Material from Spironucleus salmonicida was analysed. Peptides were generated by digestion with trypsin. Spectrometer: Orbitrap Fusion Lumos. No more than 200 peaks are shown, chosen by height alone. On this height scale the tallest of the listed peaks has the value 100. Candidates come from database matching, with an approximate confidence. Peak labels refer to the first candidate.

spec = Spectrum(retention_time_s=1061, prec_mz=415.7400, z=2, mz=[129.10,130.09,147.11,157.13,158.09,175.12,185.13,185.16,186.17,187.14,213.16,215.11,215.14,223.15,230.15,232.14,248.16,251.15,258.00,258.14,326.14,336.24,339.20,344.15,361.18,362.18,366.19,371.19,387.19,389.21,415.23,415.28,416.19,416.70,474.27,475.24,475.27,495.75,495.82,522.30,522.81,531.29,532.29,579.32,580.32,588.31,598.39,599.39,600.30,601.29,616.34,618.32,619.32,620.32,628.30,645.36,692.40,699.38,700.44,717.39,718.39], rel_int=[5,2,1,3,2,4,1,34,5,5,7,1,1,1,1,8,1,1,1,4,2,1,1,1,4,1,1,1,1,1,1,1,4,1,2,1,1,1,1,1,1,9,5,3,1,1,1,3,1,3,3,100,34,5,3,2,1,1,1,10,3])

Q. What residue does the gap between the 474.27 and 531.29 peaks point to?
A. The residue mass of glycine (G) is 57.02, which matches the gap of 57.02.

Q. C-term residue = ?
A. R = arginine.

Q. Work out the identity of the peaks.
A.
175.12,y1 +R
232.14,y2 +G
361.18,y3 +E
474.27,y4 +I
531.29,y5 +G
618.32,y6 +S
717.39,y7 +V
213.16,b2 +LV
158.09,y1-NH3
215.11,y2-NH3
344.15,y3-NH3
600.30,y6-H2O
601.29,y6-NH3
699.38,y7-H2O
339.20,b4-H2O
185.16,a2
258.14,internal SGI
387.19,internal SGIE
186.17,a2 iso1
362.18,y3 iso1
475.27,y4 iso1
532.29,y5 iso1
619.32,y6 iso1
620.32,y6 iso2
718.39,y7 iso1

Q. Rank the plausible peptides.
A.
  LVSGIEGR	99%

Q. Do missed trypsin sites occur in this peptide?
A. Zero.

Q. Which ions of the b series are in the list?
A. b2.

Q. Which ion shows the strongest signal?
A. You are looking at y6 at m/z 618.32, which corresponds to the last 6 residues (SGIEGR), charge 1+.